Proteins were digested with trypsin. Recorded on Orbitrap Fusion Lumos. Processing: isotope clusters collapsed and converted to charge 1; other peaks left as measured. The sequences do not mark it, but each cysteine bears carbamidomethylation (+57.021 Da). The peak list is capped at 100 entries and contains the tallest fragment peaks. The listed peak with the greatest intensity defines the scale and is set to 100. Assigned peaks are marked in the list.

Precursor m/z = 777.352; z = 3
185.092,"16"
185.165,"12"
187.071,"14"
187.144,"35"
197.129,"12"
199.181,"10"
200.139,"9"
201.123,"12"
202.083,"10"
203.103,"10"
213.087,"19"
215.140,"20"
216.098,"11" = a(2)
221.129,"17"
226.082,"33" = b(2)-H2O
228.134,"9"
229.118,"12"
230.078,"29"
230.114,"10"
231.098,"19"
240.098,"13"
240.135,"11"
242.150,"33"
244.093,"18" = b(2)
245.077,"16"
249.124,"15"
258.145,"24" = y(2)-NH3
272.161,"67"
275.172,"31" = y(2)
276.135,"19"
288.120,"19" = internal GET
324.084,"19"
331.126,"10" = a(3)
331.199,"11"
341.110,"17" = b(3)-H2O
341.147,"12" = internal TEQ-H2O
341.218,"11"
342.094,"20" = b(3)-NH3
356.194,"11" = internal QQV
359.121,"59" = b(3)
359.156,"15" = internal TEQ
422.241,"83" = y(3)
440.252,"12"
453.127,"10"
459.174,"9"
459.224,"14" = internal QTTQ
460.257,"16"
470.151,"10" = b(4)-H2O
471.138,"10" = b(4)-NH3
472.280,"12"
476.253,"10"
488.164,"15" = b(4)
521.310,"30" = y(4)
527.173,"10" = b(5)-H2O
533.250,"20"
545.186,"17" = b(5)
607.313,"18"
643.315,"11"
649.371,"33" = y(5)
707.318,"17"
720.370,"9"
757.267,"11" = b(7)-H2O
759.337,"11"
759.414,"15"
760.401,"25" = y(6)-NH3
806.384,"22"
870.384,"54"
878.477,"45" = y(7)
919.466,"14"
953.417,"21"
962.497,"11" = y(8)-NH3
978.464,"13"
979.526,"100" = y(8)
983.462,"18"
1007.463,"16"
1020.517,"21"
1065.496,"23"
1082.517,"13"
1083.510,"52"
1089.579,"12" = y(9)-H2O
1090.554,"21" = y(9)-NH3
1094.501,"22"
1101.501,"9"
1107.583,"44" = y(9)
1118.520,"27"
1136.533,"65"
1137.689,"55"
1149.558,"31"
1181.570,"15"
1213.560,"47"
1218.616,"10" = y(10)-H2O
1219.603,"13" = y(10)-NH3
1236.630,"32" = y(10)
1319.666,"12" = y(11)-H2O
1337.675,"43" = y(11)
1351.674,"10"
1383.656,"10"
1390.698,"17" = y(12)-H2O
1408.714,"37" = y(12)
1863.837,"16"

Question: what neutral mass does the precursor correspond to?
Multiplying (m/z − 1.00728) by 3 gives a neutral mass of 2329.034 Da.

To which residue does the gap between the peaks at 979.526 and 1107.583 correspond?
Taking the difference yields 128.057, in agreement with glutamine (Q), residue mass 128.059.

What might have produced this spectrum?
[+42.0106]-SNDEGETFATEQTTQQVFQK - 99%

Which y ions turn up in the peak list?
y2, y3, y4, y5, y7, y8, y9, y10, y11 and y12.

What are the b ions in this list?
b2, b3, b4 and b5.